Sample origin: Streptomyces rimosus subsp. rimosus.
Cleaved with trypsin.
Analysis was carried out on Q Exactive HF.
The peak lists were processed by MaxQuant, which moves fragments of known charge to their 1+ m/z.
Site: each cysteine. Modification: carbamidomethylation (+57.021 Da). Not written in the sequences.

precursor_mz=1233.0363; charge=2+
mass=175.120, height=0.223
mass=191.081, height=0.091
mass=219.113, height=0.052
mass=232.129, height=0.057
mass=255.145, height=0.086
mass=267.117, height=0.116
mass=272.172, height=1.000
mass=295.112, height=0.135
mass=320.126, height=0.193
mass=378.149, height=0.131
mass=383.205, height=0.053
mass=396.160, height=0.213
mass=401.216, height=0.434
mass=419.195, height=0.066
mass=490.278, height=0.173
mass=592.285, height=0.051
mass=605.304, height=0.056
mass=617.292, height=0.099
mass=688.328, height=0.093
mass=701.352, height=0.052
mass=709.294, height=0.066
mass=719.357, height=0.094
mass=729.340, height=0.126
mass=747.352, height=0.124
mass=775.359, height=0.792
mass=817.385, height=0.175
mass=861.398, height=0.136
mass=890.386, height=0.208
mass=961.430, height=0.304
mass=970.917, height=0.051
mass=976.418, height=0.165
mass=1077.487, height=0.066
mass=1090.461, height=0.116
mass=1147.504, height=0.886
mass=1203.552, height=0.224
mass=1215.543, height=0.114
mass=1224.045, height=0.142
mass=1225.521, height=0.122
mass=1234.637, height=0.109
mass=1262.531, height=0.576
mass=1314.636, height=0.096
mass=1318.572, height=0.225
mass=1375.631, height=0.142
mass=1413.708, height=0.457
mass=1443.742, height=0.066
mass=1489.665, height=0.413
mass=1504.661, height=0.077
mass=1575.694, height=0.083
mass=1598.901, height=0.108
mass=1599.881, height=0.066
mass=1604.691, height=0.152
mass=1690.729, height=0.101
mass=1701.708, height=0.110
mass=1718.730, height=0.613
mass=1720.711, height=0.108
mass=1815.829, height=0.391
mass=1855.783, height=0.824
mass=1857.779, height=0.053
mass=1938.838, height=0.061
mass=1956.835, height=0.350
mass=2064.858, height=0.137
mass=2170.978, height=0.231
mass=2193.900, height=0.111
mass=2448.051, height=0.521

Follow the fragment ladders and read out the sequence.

For the precursor at m/z 1233.0363 in charge state 2+, the neutral mass is 2464.058 Da.

We read the y series from the C-terminus, starting from water plus a proton (19.018):
y1 175.120: +156.102 = R
y2 272.172: +97.052 = P
y3 401.216: +129.044 = E
y5 617.292: +216.076 = tentatively D + T, or E + S, order unknown
y6 688.328: +71.036 = A
y7 775.359: +87.031 = S
y8 890.386: +115.027 = D
y9 961.430: +71.044 = A
y10 1147.504: +186.074 = W
y11 1262.531: +115.027 = D
y12 1375.631: +113.100 = L/I
y13 1489.665: +114.034 = N
y14 1604.691: +115.026 = D
y15 1718.730: +114.039 = N
y16 1855.783: +137.053 = H
y17 1956.835: +101.052 = T
y19 2170.978: +214.143 = tentatively L/I + T, order unknown
Difference between MH+ and the last y ion: 294.09 = tentatively F + M(+15.99), or M + Y, or M(+15.99) + M(+15.99), order unknown

Reading the b ions from the N-terminus, with a proton (1.007) as the start:
b2 295.112: +294.105 = tentatively F + M(+15.99), or M + Y, order unknown
b3 396.160: +101.048 = T
b(n) 747.352: +351.192 = a gap, not read here
b(n) 861.398: +114.046 = N
b(n) 976.418: +115.020 = D
b(n) 1090.461: +114.043 = N
b(n) 1203.552: +113.091 = L/I
b(n) 1318.572: +115.020 = D
b(n) 1504.661: +186.089 = W
b(n) 1575.694: +71.033 = A
b(n) 1690.729: +115.035 = D
b(n) 2064.858: +374.129 = a gap, not read here
b(n) 2193.900: +129.042 = E
Step from the last b ion to MH+ less water: 253.15 = tentatively P + R, order unknown

Across the two ladders, b 396.160 to the complement of y 1956.835: 113.08 = L/I

The steps fix {294.105}TLTHNDNLDWADSA{216.076}EPR, where a mass stands for residues that they leave open. L = Leu or Ile.

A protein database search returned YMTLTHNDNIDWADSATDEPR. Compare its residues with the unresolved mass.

The gap of 294.105 is YM, calculated 294.104.
The gap of 216.076 is TD, calculated 216.075.
Its calculated mass is 2464.060 Da, and the precursor gives 2464.058.

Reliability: 0.99
Marked peaks:
- 272.172: y2
- 1147.504: y10
- 1855.783: y16
- 775.359: y7
- 1718.730: y15
- 1262.531: y11
- 401.216: y3
- 1489.665: y13
- 1956.835: y17
- 961.430: y9
- 2170.978: y19
- 1318.572: b11
- 1203.552: b10
- 175.120: y1
- 396.160: b3
- 890.386: y8
- 976.418: b8
- 1604.691: y14
- 1224.045: precursor-H2O++
- 1375.631: y12
- 2064.858: b18
- 861.398: b7
- 295.112: b2
- 378.149: b3-H2O
- 729.340: b6-H2O
- 747.352: b6
- 1090.461: b9
- 267.117: a2
- 2193.900: b19
- 1701.708: y15-NH3
- 1690.729: b14
- 617.292: y5
- 719.357: a6
- 688.328: y6
- 255.145: y2-NH3
- 1575.694: b13
- 1504.661: b12
- 1077.487: y19-NH3++
- 1938.838: y17-H2O
- 383.205: y3-H2O
- 592.285: b5-H2O